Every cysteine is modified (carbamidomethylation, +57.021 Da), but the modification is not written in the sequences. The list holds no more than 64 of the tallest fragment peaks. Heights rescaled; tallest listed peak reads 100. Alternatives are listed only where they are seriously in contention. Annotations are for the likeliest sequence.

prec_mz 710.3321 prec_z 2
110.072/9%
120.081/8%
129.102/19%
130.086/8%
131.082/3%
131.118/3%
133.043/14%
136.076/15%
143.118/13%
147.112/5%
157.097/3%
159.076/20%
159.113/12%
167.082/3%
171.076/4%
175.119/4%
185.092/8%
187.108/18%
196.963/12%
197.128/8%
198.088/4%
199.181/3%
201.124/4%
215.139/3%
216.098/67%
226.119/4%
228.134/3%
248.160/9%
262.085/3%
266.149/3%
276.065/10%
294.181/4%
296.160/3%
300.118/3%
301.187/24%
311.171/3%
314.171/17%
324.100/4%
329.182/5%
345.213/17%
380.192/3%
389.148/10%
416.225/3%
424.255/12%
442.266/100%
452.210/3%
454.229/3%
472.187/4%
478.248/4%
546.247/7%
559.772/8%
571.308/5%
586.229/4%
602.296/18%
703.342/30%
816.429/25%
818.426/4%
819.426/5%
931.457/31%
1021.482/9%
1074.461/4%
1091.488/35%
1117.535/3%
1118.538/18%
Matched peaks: 147.11 is y1, 248.16 is y2, 345.21 is y3, 442.27 is y4, 602.30 is y5, 703.34 is y6, 816.43 is y7, 931.46 is y8, 1091.49 is y9, 546.25 is y9 2+, 159.08 is b2, 216.10 is b3, 329.18 is b4, 129.10 is y1-H2O, 130.09 is y1-NH3, 424.26 is y4-H2O, 1074.46 is y9-NH3, 198.09 is b3-H2O, 311.17 is b4-H2O, 586.23 is b6-H2O, 131.08 is a2, 301.19 is a4, 197.13 is internal LT-H2O, 215.14 is internal LT, 228.13 is internal GGL, 262.09 is internal TC, 276.07 is internal CD, 296.16 is internal PPT, 389.15 is internal LCD, 133.04 is Imm-C(cam)
Likeliest peptide: TGGLCDLTCPPTK 99%
Modified residues: only the fixed ones; Molecular formula: C58H98N16O21S2; Intensity explained: 69%; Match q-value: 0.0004; Source protein: Mucin-5B (MUC5B, Q9HC84); Position in protein: 5351-5363; Organism: Homo sapiens; Neutral mass: 1418.650 Da; Termini: one end was not made by the enzyme

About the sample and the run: In terms of species, the sample is from Homo sapiens. Recorded for this sample: material: sputum. Proteins were subjected to digestion with trypsin. The mass spectrometer used for acquisition was Q Exactive HF.